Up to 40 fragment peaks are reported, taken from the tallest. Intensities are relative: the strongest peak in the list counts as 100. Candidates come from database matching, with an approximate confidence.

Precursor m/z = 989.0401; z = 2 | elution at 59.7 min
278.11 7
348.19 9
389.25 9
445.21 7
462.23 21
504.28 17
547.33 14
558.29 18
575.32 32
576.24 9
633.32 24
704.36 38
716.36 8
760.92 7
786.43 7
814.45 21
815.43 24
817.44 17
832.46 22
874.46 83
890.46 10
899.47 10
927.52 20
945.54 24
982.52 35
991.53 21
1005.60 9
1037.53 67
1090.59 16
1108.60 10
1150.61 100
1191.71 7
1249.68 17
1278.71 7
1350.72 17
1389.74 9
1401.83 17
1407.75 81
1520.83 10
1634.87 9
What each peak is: 1401.83: y13+ | 1005.60: y9+ | 576.24: b5+ | 1191.71: y11+
Match: FEQGNPISVLDGIFVTIK (tentative)

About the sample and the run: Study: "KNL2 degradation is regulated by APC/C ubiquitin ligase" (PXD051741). The sample originates from Arabidopsis thaliana. Sample conditions: extract: IgG bead affinity purification, in-gel tryptic digest. The digesting enzyme was trypsin. Instrument: maXis.